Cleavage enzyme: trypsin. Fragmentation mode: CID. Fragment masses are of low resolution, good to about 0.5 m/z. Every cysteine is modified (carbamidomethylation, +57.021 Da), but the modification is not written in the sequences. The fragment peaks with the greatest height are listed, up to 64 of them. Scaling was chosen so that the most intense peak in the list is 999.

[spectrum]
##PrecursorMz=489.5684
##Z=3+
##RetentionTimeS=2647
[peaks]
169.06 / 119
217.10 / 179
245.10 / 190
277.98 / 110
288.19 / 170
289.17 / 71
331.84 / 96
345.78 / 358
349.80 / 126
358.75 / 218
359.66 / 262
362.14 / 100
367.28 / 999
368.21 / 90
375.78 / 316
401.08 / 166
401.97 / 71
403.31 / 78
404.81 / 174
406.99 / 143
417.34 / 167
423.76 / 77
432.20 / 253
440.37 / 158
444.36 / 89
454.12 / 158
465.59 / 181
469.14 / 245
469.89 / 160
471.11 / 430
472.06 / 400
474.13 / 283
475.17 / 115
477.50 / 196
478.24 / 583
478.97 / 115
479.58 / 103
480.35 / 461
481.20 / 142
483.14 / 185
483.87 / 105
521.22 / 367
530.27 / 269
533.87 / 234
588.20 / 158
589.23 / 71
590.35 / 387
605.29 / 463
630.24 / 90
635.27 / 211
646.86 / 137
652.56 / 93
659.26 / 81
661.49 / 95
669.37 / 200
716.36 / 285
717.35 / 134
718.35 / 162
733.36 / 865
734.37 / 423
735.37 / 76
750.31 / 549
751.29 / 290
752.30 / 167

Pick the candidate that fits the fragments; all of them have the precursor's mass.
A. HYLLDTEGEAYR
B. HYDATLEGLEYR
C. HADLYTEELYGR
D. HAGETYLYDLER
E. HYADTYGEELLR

Answer: E

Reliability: 99%
Fragment matches:
m/z 288.19: y2
m/z 358.75: y6(2+)
m/z 367.28: b6-H2O(2+)
m/z 401.08: y3
m/z 404.81: b7(2+)
m/z 440.37: y7(2+)
m/z 469.14: b8(2+) or b4-H2O
m/z 483.87: precursor-H2O(3+)
m/z 530.27: y4
m/z 533.87: b9(2+)
m/z 588.20: b5
m/z 589.23: b5 isotope
m/z 590.35: b10(2+)
m/z 646.86: b11(2+)
m/z 659.26: y5
m/z 716.36: y6
m/z 717.35: y6 isotope